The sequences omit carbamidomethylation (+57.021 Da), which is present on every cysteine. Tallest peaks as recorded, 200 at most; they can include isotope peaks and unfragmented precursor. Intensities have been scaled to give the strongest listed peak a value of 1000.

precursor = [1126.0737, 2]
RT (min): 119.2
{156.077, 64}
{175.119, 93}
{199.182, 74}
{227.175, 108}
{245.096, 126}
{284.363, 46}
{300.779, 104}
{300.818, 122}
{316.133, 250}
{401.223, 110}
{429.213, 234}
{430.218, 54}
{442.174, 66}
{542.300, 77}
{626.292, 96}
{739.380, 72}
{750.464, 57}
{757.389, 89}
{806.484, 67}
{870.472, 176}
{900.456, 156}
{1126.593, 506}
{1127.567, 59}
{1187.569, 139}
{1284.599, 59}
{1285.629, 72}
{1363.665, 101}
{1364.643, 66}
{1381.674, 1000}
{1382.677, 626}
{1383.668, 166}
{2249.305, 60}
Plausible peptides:
1. LLSQPM[Oxidation]ALPPGTEPTFQGLTH (highly likely, 90%)
Theoretical neutral mass: 2250.1355 Da
Precursor mass error: -1.2 ppm
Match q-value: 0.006
Order not shown by the fragments: S3-A7, G11-E13, P14-T20
Identified fragments: y1 = 156.077, a2 = 199.182, b2 = 227.175, int PM[Oxidation] = 245.096, int PM[Oxidation]A = 316.133, int PM[Oxidation]AL = 429.213, int PM[Oxidation]AL 13C = 430.218, b7-H2O = 739.380, b7 = 757.389, b8 = 870.472, y8 = 900.456, y11 = 1187.569, y13-H2O = 1363.665, y13-NH3 = 1364.643, y13 = 1381.674, y13 13C = 1382.677

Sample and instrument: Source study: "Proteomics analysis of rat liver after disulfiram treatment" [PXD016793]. The sample was sourced from Rattus norvegicus. The study asks how long-term dietary disulfiram changes the liver proteome in relation to its anti-obesity effects. Male Sprague-Dawley rats were fed standard diet alone or supplemented with a low or high dose of disulfiram for 12 weeks (8 per group). Livers were analysed by label-free proteomics. Conditions of this sample: strain: Sprague-Dawley; material: liver; treatment: disulfiram; dose: 100 mg/kg body weight; medium: standard diet; time: 12 weeks. Protease for the digest: trypsin. MS/MS on Q Exactive, fragmentation by HCD.